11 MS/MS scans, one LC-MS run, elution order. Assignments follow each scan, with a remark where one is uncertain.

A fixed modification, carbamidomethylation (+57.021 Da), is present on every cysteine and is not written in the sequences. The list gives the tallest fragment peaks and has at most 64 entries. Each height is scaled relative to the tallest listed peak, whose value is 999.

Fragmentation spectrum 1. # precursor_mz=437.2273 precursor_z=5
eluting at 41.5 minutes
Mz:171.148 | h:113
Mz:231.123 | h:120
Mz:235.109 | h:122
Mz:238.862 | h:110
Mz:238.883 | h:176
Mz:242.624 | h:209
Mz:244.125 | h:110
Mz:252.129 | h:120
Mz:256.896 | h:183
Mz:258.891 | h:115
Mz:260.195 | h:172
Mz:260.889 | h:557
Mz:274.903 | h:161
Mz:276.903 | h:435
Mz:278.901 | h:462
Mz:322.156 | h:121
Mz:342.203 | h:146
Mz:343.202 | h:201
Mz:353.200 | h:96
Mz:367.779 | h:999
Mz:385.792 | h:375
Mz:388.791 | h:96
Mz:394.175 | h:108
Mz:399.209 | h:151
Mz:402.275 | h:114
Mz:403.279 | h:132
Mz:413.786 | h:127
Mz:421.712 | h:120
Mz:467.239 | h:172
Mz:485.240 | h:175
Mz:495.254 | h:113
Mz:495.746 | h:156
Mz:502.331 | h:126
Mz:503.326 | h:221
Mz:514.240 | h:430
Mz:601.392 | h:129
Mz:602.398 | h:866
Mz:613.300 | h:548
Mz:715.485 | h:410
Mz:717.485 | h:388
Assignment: KHPVHQDFLGFYVVDSHR with an M+1 precursor (0.70); alternatively none of these (0.30)
Observed mass: 2181.100 Da (M+1 peak)
Peak identities: y5 = 613.300, y4 = 514.240, y3 = 399.209, b7++ = 421.712, b8++ = 495.254

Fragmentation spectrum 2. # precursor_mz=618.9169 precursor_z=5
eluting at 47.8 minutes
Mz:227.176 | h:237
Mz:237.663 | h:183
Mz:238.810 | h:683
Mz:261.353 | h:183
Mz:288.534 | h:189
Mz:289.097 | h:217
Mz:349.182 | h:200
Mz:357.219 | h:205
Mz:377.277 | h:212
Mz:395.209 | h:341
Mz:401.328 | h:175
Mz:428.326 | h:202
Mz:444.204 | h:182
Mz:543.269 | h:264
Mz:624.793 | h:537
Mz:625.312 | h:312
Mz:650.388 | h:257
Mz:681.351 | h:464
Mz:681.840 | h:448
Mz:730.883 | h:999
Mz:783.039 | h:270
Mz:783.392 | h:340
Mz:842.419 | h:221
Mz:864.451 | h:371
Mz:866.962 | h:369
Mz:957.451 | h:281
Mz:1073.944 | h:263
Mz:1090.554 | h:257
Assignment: LICQTKPDEICATVVIYKDGKFDYGR with an M+1 precursor (0.90)
Elemental formula: C137H217N35O42S2
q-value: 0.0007
Protein match: UPAR/Ly6 domain-containing protein (Gm9513, A0ABK0LEM8)
Observed mass: 3089.548 Da (M+1 peak)
Peak identities: y12++ = 730.883, y10++ = 624.793, y11++ = 681.351, y3 = 395.209, y8 = 957.451, b9++ = 543.269, b2 = 227.176, y7 = 842.419

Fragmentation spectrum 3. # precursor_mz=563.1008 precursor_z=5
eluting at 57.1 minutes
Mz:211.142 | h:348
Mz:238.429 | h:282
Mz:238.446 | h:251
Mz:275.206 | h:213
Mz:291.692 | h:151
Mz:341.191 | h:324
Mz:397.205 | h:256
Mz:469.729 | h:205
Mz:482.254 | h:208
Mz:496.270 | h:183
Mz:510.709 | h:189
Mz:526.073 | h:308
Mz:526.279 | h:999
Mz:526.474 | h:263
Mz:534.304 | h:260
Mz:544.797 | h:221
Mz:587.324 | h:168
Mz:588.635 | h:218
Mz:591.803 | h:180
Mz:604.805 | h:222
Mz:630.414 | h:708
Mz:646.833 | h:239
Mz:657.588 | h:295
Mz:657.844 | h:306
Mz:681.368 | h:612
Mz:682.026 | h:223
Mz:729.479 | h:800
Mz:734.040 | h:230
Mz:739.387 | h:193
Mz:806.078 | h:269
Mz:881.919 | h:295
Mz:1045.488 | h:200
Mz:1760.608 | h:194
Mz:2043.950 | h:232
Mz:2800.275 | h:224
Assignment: LAPLAEGVQEKLNHQMEGLAFQMKK with an M+1 precursor (0.85); alternatively none of these (0.15)
Elemental formula: C124H204N34O36S2
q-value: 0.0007
Protein match: Apolipoprotein A-IV (Apoa4, P02651)
Observed mass: 2810.468 Da (M+1 peak)
Peak identities: y9++ = 526.279, y5 = 681.368, y5++ = 341.191, y23^5 = 526.073, y21+++ = 806.078, y4 = 534.304, y11-H2O++ = 646.833, y2 = 275.206, y19+++ = 739.387, y10++ = 591.803

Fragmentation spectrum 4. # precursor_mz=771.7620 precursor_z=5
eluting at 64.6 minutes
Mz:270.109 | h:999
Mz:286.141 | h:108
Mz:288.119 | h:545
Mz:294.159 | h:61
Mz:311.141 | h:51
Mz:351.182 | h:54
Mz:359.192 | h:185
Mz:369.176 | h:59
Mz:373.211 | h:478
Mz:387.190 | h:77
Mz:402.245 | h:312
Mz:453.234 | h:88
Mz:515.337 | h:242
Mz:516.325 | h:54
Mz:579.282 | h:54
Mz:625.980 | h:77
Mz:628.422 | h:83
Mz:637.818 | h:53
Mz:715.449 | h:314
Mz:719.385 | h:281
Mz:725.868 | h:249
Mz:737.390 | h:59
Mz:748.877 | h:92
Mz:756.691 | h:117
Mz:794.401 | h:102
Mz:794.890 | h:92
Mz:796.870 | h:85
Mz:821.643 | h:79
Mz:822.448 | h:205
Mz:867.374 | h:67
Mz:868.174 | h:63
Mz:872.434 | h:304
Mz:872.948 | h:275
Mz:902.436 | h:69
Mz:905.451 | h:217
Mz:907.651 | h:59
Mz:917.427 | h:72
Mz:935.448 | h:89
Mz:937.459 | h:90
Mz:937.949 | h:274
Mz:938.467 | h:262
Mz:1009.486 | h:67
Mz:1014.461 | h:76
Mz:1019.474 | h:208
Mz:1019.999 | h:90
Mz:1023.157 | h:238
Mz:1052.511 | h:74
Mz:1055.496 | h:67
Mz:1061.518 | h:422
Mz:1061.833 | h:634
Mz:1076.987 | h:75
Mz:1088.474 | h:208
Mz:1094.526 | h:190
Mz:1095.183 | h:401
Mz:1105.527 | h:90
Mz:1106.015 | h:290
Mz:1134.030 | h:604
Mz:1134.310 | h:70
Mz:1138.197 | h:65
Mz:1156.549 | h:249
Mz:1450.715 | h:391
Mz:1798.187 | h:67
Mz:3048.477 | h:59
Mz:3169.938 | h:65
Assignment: ASEVGEVDLERDSSLGGDYMGVHPMGLFWSMKPEK with an M+1 precursor (0.90)
Elemental formula: C168H257N43O55S3
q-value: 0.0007
Protein match: Bile acid-CoA:amino acid N-acyltransferase (Baat, Q63276)
Observed mass: 3853.774 Da (M+1 peak)
Peak identities: b3-H2O = 270.109, b22++ = 1134.030, b3 = 288.119, y3 = 373.211, y12 = 1450.715, y15++ = 872.434, y6 = 719.385, y16++ = 937.949, y31+++ = 1156.549, y12++ = 725.868, y27+++ = 1023.157, y7 = 905.451, y17++ = 1019.474, y29+++ = 1094.526, a4 = 359.192, int EVG = 286.141, y13++ = 794.401, y19++ = 1105.527, y7++ = 453.234, b4 = 387.190, y18++ = 1076.987, y8 = 1052.511, int GVH = 294.159, b4-H2O = 369.176, y6-H2O++ = 351.182

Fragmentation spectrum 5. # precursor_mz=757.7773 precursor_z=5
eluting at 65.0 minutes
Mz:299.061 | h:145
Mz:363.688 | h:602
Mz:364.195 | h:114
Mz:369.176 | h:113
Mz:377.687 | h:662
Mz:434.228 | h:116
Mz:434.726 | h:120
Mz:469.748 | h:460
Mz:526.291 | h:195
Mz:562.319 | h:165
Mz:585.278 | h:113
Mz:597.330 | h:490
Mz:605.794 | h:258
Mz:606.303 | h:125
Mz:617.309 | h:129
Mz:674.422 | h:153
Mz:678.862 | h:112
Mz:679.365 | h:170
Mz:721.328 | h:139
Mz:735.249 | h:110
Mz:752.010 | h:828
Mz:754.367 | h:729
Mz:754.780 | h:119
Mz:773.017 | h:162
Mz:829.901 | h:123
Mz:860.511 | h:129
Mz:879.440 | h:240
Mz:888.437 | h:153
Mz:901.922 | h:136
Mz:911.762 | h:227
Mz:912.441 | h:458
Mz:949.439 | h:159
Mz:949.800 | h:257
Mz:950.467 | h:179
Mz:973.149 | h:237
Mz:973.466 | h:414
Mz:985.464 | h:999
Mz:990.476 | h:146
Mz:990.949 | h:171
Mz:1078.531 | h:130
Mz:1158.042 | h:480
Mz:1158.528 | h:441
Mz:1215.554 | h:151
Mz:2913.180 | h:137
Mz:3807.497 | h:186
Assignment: KGVTACHIALAAYLCGKPDVAVYDGSWSEWFRR with an M+1 precursor (0.90)
Elemental formula: C171H255N47O47S2
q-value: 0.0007
Protein match: Thiosulfate sulfurtransferase (Tst, P24329)
Observed mass: 3783.850 Da (M+1 peak)
Peak identities: y16++ = 985.464, b7 = 754.367, b7++ = 377.687, b12++ = 597.330, y19++ = 1158.042, b9++ = 469.748, y9++ = 605.794, y25+++ = 973.149, y23+++ = 911.762, b10++ = 526.291, b13++ isotope = 679.365, b6 = 617.309, y13++ = 829.901, b8++ isotope = 434.726, b8++ = 434.228, b7-NH3++ = 369.176, b13++ = 678.862

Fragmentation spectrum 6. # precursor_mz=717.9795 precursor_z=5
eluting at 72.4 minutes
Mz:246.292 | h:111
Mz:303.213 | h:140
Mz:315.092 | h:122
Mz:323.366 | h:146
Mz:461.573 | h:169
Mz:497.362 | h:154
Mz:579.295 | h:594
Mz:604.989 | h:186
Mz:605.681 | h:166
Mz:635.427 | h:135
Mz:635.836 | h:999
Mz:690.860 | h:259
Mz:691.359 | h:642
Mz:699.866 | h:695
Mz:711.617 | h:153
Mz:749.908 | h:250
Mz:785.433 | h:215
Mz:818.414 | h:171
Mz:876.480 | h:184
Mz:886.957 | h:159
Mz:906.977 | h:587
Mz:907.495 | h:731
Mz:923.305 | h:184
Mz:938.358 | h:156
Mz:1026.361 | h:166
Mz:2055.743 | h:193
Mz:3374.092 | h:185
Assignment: LGNINTYADDLQNKLVPFAVQLSGHLTKETER with an M+1 precursor (0.55); alternatively none of these (0.45)
Observed mass: 3584.861 Da (M+1 peak)
Peak identities: y11++ = 635.836, y12++ = 699.866, y12-NH3++ = 691.359, y10++ = 579.295, y16++ = 906.977, y12-H2O++ = 690.860, y16+++ = 604.989, y7 = 876.480, b16++ = 886.957

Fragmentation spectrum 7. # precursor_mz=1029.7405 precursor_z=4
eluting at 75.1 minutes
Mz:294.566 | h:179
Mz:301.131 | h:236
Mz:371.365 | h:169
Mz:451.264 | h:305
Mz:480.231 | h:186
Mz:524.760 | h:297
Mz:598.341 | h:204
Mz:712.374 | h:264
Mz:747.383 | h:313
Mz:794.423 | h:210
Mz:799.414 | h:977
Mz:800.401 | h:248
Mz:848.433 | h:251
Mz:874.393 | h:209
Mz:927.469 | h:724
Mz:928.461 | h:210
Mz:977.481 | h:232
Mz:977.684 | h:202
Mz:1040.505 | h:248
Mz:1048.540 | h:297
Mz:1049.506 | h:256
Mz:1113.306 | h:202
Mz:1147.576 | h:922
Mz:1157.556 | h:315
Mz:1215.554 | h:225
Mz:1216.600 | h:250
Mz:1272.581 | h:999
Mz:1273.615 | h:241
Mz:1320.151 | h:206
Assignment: HYYIGITEAVWDYASGSEEKELISVDTEQSNFYLR with an M+3 precursor (0.90)
Elemental formula: C186H270N44O62
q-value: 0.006
Protein match: Ceruloplasmin (Cp, P13635)
Observed mass: 4114.933 Da (M+3 peak)
Peak identities: y10 = 1272.581, y6 = 799.414, b10 = 1147.576, y7 = 927.469, y9 = 1157.556, b6 = 747.383, y3 = 451.264, b9++ = 524.760, y5 = 712.374, b7 = 848.433, b2 = 301.131, b8 = 977.481, y4 = 598.341, b8-H2O++ = 480.231

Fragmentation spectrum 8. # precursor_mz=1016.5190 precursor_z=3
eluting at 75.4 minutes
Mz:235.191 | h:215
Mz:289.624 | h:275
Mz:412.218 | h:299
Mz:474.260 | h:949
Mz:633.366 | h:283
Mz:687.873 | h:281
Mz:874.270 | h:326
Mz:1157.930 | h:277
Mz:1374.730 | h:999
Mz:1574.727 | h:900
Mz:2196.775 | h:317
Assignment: QTFSAEFEVKEYVLPSFEVLVEPTEK with an M+2 precursor (0.60); alternatively none of these (0.40)
Observed mass: 3046.535 Da (M+2 peak)
Peak identities: y12 = 1374.730, y4 = 474.260, y12++ = 687.873

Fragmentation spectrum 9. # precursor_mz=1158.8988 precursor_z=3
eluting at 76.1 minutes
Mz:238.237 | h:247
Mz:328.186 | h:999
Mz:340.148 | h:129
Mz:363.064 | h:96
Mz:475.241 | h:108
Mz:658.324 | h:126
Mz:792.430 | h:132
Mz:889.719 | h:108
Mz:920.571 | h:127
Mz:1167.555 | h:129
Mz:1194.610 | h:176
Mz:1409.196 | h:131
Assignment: VLDVACGTGVDSIMLVEEGFSVTSVDASDKMLK with an M+2 precursor (0.60); alternatively none of these (0.40)
Observed mass: 3473.675 Da (M+2 peak)
Peak identities: b3 = 328.186, y11 = 1194.610, y7 = 792.430, b6 = 658.324

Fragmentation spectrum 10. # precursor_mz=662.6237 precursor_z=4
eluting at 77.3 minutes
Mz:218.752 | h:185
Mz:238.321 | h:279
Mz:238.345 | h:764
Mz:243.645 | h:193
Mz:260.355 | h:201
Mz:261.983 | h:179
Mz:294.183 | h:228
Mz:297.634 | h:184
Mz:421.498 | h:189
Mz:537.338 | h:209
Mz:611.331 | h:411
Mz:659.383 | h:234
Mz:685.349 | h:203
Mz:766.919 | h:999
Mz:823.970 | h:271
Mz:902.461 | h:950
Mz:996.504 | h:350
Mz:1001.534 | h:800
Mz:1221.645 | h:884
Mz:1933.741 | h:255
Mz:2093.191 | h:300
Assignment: FREILQDVLPTLPKADDFFLLR with an M+1 precursor (0.90)
Elemental formula: C125H196N30O33
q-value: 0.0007
Protein match: SEC14-like lipid binding 4 (Sec14l4, D3ZUU8)
Observed mass: 2646.466 Da (M+1 peak)
Peak identities: y13++ = 766.919, b7 = 902.461, y10 = 1221.645, b8 = 1001.534, y10++ = 611.331, y8 = 996.504, b5 = 659.383, int PTLPK = 537.338

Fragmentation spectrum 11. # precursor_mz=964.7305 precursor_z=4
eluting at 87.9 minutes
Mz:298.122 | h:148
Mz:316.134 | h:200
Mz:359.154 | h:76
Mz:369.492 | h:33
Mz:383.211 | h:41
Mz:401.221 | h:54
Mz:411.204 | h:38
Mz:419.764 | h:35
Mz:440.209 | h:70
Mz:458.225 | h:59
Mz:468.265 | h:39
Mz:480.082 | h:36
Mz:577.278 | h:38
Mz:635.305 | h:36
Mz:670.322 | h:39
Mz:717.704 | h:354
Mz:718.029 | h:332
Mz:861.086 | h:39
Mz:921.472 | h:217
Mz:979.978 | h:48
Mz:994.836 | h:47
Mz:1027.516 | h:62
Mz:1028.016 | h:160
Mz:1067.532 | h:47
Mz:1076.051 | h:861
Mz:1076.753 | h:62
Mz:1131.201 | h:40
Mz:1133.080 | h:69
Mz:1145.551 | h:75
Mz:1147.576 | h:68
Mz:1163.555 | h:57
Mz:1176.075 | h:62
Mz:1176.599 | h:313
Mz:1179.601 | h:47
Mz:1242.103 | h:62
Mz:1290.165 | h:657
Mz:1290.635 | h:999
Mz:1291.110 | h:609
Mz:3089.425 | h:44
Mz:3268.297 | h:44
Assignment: unassigned
Observed mass: 3854.893 Da

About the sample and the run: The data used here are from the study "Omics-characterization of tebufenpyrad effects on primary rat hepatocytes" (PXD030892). This one is from Rattus norvegicus. Cells lysed in IP lysis buffer; media proteins acetone-precipitated; urea denaturation, TCEP reduction, iodoacetamide alkylation, trypsin digestion, C18 tip desalting; LC-MS/MS on Q Exactive. Sample conditions: treatment: vehicle (DMSO); dose: 0 µM (1% DMSO); time: 24 h. The protease here was trypsin. The data come from Q Exactive.